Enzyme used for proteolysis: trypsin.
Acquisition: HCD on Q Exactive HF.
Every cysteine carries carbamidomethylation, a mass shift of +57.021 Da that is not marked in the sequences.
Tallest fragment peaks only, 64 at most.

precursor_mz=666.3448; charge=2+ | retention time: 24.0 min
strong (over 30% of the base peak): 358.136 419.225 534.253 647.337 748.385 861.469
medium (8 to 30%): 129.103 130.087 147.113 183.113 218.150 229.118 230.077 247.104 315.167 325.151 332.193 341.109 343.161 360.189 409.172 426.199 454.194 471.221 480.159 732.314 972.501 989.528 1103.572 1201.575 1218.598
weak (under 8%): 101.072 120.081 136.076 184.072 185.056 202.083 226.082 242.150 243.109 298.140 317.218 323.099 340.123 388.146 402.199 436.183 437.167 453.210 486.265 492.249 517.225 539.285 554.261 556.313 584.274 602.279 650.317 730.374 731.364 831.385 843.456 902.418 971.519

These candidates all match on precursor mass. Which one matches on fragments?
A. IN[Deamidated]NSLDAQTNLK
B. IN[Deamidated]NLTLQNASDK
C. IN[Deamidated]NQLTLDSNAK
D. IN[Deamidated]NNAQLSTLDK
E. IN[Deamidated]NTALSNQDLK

IN[Deamidated]NQLTLDSNAK (C).

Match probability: 99%
Peak assignments: immonium Q (101.072); y1-H2O (129.103); y1-NH3 (130.087); y1 (147.113); int(SN-H2O) (184.072); int(SN) (202.083); y2 (218.150); b2 (229.118); int(N[Deamidated]N) (230.077); int(QL) (242.150); int(NQ) (243.109); a3 (315.167); b3-H2O (325.151); y3 (332.193); b3 (343.161); int(N[Deamidated]NQ) (358.136); int(DSNA) (388.146); y4-NH3 (402.199); y4 (419.225); b4-H2O (453.210); b4-NH3 (454.194); b4 (471.221); y9-H2O++ (486.265); y5-NH3 (517.225); y5 (534.253); y6 (647.337); y7-H2O (730.374); y7-NH3 (731.364); y7 (748.385); y8-H2O (843.456); y8 (861.469); y9-H2O (971.519); y9-NH3 (972.501); y9 (989.528); y10 (1103.572); y11-NH3 (1201.575); y11 (1218.598)